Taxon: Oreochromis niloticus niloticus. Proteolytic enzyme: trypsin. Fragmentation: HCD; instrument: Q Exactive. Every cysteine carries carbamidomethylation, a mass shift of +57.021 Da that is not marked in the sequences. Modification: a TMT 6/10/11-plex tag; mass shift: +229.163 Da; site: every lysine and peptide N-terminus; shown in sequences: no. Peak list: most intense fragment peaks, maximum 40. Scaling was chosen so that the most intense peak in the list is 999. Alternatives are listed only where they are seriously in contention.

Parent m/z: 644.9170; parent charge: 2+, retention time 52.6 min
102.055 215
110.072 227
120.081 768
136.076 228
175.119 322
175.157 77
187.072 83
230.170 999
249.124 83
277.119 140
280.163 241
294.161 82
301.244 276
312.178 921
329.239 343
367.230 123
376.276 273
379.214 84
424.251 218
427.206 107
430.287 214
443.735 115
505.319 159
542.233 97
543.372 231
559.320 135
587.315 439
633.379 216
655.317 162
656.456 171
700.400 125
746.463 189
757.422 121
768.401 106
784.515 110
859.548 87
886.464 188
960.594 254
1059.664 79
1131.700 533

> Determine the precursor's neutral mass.
Taking the proton mass 1.00728 off the m/z and then multiplying by 2 gives 1287.819 Da.

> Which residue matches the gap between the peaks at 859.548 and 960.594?
gap=101.046; residue=threonine (T); residue mass=101.048

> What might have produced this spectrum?
VTLLQEK - secure

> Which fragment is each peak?
y1 +K 376.276; y2 +E 505.319; y3 +Q 633.379; y4 +L 746.463; y5 +L 859.548; y6 +T 960.594; b1 +V 329.239; b2 +T 430.287; b3 +L 543.372; b4 +L 656.456; b5 +Q 784.515; a1 301.244; Imm-E 102.055; cleaved tag 230.170

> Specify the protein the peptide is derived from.
Myosin heavy chain 6 (MYH6, A0A669BSH4), residues 890 to 896 (other genes whose proteins hold it: 4).

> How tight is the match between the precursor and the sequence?
With a calculated m/z of 644.9157, the error comes to +2.1 ppm.

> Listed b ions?
b1, b2, b3, b4 and b5.